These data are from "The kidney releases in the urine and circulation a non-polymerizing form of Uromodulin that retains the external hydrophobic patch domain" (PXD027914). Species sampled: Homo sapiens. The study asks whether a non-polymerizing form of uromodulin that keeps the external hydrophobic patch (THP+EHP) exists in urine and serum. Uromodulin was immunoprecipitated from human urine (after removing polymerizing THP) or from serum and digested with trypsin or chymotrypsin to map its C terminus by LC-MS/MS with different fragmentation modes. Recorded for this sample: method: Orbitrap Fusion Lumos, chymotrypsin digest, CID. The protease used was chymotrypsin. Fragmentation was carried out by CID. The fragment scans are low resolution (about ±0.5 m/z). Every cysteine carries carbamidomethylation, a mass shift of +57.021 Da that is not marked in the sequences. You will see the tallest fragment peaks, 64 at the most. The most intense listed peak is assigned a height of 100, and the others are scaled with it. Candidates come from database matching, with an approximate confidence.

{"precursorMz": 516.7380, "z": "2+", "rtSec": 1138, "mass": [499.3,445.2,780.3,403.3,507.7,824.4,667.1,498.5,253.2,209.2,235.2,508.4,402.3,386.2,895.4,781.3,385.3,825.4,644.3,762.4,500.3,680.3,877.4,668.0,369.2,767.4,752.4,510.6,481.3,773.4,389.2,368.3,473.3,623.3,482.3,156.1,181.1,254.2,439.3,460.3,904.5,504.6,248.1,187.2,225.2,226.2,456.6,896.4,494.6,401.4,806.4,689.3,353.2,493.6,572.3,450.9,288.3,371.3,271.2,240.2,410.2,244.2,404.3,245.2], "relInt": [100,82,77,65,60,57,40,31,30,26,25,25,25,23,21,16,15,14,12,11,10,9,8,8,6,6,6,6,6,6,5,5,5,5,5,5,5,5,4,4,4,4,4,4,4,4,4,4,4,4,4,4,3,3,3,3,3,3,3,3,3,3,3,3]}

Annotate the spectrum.
156.1 y1+, 253.2 y2+, 623.3 y5+, 680.3 y6+, 767.4 y7+, 824.4 y8+, 895.4 y9+, 209.2 b2+, 353.2 b4+, 410.2 b5+, 780.3 b8+, 877.4 b9+, 235.2 y2-H2O+, 806.4 y8-H2O+, 248.1 b3-H2O+, 762.4 b8-H2O+, 181.1 a2+, 752.4 a8+, 507.7 prec-H2O++, 781.3 b8+ isotope, 825.4 y8+ isotope, 896.4 y9+ isotope

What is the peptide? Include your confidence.
HAGSGPCLPH
Assignment confidence: 0.99
Runners-up: n/a

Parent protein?
Alpha-2-antiplasmin (SERPINF2, P08697), residues 137 to 146.

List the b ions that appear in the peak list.
b2, b4, b5, b8 and b9.

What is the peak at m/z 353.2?
The peak at m/z 353.2 is assigned to b4+, which represents the first 4 residues (HAGS), charge 1+.

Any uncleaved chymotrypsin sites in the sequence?
No missed cleavages.